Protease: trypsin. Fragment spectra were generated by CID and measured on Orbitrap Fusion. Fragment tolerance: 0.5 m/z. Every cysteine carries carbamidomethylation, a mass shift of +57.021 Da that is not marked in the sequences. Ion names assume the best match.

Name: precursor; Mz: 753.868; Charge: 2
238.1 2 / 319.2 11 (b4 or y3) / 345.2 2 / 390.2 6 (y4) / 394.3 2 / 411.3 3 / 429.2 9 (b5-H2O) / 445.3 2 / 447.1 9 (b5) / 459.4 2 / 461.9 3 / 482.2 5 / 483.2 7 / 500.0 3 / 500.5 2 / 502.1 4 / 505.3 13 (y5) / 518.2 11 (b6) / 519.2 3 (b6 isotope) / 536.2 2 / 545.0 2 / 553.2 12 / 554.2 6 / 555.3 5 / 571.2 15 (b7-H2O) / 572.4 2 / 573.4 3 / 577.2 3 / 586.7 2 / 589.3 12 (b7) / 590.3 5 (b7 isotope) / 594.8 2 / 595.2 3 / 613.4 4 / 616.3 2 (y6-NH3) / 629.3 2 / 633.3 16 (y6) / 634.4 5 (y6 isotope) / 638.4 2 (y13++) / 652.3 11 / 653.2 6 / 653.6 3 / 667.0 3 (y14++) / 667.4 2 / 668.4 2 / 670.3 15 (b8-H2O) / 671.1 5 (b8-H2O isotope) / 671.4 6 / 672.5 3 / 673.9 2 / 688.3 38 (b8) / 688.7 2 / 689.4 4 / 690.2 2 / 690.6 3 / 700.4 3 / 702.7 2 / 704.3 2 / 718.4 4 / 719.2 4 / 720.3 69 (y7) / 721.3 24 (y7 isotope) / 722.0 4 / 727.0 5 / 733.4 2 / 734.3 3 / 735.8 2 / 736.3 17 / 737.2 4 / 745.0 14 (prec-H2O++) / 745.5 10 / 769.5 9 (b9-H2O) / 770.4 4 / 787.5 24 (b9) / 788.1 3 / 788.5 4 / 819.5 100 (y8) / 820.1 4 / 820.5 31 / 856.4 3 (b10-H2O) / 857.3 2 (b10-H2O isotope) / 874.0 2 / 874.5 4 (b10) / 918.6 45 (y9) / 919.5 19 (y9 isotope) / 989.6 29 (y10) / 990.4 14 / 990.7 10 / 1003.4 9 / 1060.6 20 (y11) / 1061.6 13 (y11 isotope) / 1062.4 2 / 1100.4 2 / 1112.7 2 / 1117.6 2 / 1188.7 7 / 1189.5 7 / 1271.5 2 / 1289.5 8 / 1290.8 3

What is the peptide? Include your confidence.
  SSGSQAAVVSQDATAK (confidence 0.99)